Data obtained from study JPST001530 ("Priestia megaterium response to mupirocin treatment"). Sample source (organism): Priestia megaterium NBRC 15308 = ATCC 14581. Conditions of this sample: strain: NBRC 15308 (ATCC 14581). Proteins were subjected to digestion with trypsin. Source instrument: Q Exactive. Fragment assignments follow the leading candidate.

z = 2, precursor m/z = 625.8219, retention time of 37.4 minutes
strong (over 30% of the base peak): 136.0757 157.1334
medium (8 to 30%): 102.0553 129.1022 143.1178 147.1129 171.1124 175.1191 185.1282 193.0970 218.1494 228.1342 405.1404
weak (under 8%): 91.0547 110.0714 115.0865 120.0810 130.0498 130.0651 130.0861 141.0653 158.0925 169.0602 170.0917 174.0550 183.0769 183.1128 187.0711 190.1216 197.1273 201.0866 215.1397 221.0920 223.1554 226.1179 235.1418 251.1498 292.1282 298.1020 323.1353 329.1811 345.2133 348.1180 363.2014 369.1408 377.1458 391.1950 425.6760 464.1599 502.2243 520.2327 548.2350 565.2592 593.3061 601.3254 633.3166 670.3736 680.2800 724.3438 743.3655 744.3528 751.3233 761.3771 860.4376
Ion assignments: 136.0757 -> Imm-Y; 143.1178 -> a2; 171.1124 -> b2; 175.1191 -> y1; 102.0553 -> Imm-E; 228.1342 -> b3; 391.1950 -> b4; 633.3166 -> y5; 363.2014 -> a4; 292.1282 -> int. AGY; 761.3771 -> y6; 520.2327 -> y4; 860.4376 -> b8; 743.3655 -> y6-18; 158.0925 -> y1-17; 502.2243 -> y4-18; 744.3528 -> y6-17
Potential peptides: {"VAGYVQLESER": "firm"}
Elemental formula: C54H87N15O19
Theoretical neutral mass: 1249.6303 Da
Mass error: -0.8 ppm
Explained intensity: 30%
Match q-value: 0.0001
Organism: Priestia megaterium